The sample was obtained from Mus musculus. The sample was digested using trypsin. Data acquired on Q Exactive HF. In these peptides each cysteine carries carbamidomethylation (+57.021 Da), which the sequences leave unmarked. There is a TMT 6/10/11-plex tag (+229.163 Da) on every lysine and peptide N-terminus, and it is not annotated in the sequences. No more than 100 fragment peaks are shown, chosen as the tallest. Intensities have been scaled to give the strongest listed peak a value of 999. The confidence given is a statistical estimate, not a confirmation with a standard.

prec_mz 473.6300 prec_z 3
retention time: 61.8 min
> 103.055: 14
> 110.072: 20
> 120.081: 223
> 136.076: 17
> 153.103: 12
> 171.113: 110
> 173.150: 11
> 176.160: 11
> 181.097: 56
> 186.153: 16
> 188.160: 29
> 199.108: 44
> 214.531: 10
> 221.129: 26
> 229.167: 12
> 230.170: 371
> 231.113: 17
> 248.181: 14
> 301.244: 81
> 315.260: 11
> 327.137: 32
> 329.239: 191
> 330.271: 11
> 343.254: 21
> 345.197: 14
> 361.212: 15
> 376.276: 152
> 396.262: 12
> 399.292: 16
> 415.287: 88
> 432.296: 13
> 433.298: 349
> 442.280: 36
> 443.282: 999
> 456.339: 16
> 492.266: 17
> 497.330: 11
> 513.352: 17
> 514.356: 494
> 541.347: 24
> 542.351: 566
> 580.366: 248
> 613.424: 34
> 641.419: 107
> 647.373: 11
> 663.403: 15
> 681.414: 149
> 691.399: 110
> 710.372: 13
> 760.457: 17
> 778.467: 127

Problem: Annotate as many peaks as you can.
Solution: 376.28 y1 | 433.30 y2 | 580.37 y3 | 681.41 y4 | 778.47 y5 | 329.24 b1 | 443.28 b2 | 542.35 b3 | 641.42 b4 | 663.40 y4-H2O | 760.46 y5-H2O | 301.24 a1 | 415.29 a2 | 514.36 a3 | 613.42 a4 | 171.11 internal PT-CO | 181.10 internal PT-H2O | 199.11 internal PT | 120.08 immonium F | 230.17 intact tag

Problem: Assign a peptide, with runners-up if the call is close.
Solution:
  VNVVPTFGK (prob. 99%)

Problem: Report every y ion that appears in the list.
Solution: y1, y2, y3, y4 and y5.

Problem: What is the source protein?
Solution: Ubiquitin-like FUBI-ribosomal protein eS30 fusion protein (Fau, P62862), residues 117 to 125.

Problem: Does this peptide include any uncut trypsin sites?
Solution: None present.